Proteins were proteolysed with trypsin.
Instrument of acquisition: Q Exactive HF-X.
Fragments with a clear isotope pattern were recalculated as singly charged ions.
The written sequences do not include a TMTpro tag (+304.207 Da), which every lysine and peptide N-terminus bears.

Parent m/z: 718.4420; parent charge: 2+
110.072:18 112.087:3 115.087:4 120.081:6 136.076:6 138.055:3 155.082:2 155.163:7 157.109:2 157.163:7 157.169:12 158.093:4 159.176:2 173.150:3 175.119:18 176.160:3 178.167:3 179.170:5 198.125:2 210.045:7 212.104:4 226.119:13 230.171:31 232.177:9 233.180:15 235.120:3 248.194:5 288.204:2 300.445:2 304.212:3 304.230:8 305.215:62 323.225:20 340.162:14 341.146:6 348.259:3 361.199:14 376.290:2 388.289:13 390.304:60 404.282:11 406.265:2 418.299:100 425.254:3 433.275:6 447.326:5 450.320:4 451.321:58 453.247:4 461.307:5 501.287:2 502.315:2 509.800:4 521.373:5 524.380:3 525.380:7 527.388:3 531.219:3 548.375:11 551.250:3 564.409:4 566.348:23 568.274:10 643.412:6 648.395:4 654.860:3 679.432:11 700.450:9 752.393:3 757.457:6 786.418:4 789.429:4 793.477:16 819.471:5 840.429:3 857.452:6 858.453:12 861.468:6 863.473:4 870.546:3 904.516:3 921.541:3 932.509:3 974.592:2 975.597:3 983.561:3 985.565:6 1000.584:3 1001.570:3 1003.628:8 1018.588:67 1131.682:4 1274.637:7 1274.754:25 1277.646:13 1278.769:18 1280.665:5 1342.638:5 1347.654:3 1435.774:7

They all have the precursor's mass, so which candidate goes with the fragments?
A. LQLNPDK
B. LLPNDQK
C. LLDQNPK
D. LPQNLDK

D, peptide LPQNLDK.

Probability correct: 0.99
Fragment annotation:
cleaved tag: 305.215
int(PQN): 340.162
a1: 390.304
b1: 418.299
y1: 451.321
int(PQNL): 453.247
y6-NH3^2: 501.287
y6^2: 509.800
y2: 566.348
int(PQNLD): 568.274
b3: 643.412
y3: 679.432
b4: 757.457
y4: 793.477
b5: 870.546
y5-NH3: 904.516
y5: 921.541
b6: 985.565
y6-H2O: 1000.584
y6-NH3: 1001.570
y6: 1018.588